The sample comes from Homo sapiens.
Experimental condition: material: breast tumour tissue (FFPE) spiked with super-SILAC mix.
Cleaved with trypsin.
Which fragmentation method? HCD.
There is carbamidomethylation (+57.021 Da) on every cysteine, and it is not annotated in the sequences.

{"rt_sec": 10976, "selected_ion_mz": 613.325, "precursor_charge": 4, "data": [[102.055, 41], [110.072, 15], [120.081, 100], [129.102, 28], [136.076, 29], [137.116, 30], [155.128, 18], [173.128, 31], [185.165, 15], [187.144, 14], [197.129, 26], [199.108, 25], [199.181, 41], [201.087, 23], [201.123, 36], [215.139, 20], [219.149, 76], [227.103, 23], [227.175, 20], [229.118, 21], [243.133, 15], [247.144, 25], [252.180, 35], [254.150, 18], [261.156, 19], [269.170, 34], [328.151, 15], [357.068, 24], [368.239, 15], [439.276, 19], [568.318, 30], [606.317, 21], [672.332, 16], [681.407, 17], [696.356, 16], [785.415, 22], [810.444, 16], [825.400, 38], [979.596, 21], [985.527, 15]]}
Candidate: VPAEGLEEVLTTPETVLTGHTEK, probable, 90%
Mods: none
Chemical formula: C107H176N26O39
Calculated mass: 2449.2588 Da
Protein match: Coronin-7 (CORO7, P57737)
Protein's organism: Homo sapiens
Stretches of unproven order: V1-P2, A3-E7, V9-T12, P13-E14, T15-V16, T18-K23
Labelled peaks:
102.055	E immonium
110.072	H immonium
129.102	y1-H2O
197.129	b2
606.317	y11++
672.332	y6
696.356	b7
785.415	y7
825.400	b8
985.527	y9